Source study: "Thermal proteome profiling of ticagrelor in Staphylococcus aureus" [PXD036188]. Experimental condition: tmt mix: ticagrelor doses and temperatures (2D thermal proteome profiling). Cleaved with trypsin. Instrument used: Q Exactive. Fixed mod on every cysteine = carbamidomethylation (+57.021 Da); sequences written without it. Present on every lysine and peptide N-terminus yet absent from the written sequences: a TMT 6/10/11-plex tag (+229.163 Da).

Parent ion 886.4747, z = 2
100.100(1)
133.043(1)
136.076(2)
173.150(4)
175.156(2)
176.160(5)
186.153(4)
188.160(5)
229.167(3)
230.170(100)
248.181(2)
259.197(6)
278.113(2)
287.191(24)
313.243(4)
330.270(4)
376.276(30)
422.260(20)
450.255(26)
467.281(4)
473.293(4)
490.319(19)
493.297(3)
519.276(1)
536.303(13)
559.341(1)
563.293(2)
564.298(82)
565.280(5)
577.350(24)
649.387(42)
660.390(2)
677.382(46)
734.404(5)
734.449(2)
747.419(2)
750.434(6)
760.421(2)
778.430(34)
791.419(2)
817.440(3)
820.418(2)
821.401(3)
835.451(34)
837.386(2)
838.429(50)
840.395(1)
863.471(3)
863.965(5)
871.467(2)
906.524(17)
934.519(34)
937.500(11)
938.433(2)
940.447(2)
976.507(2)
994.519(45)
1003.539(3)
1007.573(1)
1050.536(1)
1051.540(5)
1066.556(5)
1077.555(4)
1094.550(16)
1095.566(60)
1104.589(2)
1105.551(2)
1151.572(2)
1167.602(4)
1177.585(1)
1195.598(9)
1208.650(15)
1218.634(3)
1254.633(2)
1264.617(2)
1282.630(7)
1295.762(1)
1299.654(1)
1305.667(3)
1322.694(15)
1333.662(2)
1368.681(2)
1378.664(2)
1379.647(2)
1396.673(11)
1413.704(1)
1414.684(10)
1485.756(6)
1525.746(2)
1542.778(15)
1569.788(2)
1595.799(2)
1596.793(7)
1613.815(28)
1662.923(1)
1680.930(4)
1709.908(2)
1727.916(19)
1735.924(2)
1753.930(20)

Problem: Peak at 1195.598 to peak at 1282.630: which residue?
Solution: Peak-to-peak difference 87.032; matches serine (S), residue mass 87.032.

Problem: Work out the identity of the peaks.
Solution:
376.28: y1
490.32: y2
577.35: y3
838.43: y5
937.50: y6
994.52: y7
1095.57: y8
1208.65: y9
1322.69: y10
1485.76: y11
287.19: b1
450.26: b2
564.30: b3
677.38: b4
778.43: b5
835.45: b6
934.52: b7
1094.55: b8
1195.60: b9
1282.63: b10
1396.67: b11
473.29: y2-NH3
559.34: y3-H2O
660.39: y4-H2O
820.42: y5-H2O
821.40: y5-NH3
976.51: y7-H2O
1077.56: y8-H2O
1305.67: y10-NH3
760.42: b5-H2O
817.44: b6-H2O
1177.59: b9-H2O
1264.62: b10-H2O
1378.66: b11-H2O
1379.65: b11-NH3
259.20: a1
422.26: a2
536.30: a3
649.39: a4
750.43: a5
906.52: a7
1066.56: a8
1167.60: a9
1254.63: a10
1368.68: a11
278.11: int(YN)
133.04: imm. C(cam)
136.08: imm. Y
230.17: tag ion

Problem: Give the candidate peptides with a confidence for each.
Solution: GYNITGVCTSNK (99%)

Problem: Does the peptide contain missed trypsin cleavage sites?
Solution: There are none.